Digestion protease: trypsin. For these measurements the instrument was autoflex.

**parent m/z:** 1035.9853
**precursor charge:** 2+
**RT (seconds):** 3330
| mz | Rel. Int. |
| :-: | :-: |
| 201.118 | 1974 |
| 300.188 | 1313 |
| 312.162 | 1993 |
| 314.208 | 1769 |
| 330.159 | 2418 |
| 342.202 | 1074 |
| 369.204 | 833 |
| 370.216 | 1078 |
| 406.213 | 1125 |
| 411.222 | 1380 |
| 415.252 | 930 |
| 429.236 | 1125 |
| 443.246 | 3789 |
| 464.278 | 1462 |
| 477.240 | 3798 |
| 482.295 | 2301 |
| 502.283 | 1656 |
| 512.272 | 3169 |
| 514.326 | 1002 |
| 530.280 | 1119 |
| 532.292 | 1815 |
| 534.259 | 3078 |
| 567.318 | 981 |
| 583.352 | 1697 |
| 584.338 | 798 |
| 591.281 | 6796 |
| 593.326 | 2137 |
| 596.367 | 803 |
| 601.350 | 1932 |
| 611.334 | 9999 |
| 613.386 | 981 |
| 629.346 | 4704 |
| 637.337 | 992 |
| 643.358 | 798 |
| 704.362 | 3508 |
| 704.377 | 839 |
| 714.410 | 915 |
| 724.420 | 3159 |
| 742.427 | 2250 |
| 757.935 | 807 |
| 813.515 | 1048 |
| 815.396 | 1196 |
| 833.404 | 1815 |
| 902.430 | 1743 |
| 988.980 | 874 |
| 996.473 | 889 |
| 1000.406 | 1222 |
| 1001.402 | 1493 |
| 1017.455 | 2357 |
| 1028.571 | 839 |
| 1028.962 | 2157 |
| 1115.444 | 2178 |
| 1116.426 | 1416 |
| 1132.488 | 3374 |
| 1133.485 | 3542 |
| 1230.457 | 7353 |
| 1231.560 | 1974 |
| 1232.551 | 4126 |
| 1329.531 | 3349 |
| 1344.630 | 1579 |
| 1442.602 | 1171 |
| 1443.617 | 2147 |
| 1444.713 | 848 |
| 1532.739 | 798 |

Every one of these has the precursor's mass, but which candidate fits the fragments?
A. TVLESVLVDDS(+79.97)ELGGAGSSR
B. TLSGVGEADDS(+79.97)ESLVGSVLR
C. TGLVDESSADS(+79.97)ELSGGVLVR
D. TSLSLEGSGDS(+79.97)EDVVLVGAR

A.

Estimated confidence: 99%
Fragment ions:
ion	m/z
y_5	477.240
y_6	534.259
y_7	591.281
y_8	704.362
y_9	833.404
y_10	1000.406
y_11	1115.444
y_12	1230.457
y_13	1329.531
y_14	1442.602
b_2	201.118
b_3	314.208
b_4	443.246
b_5	530.280
b_6	629.346
b_7	742.427
y_9-H2O	815.396
y_10-H3PO4	902.430
y_11-H3PO4	1017.455
y_12-H3PO4	1132.488
y_13-H3PO4	1231.560
y_14-H3PO4	1344.630
b_5-H2O	512.272
b_6-H2O	611.334
b_7-H2O	724.420
a_4	415.252
a_5	502.283
a_6	601.350
int. SVL	300.188
int. VLE	342.202
y_10 iso1	1001.402
y_12-H3PO4 iso1	1133.485